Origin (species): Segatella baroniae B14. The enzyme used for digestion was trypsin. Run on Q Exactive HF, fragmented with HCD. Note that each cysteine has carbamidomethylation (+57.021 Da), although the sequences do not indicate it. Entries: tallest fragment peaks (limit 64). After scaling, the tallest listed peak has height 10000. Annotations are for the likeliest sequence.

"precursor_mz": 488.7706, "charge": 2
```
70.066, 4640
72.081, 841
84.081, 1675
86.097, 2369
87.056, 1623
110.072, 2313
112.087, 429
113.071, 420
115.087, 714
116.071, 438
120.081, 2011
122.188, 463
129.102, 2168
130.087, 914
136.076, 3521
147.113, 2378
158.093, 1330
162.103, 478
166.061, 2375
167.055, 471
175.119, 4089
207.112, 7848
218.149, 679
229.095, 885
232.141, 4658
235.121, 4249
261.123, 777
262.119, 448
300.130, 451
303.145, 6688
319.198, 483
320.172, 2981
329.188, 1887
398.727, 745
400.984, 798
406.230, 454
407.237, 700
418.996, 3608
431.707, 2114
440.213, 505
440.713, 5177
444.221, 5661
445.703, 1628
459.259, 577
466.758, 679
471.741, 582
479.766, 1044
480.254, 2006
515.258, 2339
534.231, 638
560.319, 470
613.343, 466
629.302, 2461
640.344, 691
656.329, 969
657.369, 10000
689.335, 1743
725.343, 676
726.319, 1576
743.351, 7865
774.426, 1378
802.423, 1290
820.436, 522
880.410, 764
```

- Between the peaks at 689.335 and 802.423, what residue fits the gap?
  Observed 113.088, residue mass 113.084, matched to leucine or isoleucine (L/I).

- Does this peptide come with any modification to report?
  No reportable modification.

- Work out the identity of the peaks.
  175.119 y1, 560.319 y5, 657.369 y6, 329.188 y6^2+, 407.237 y7^2+, 320.172 b2, 689.335 b6, 802.423 b7, 158.093 y1-NH3, 640.344 y6-NH3, 398.727 y7-NH3^2+, 303.145 b2-NH3, 774.426 a7, 479.766 p-H2O^2+, 480.254 p-NH3^2+, 70.066 immonium P, 86.097 immonium L/I, 87.056 immonium N, 112.087 immonium R-NH3, 136.076 immonium Y

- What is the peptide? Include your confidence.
  YRPTNGLR
Estimated probability: 99%
Competing matches: none close

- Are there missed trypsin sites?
  The peptide contains none.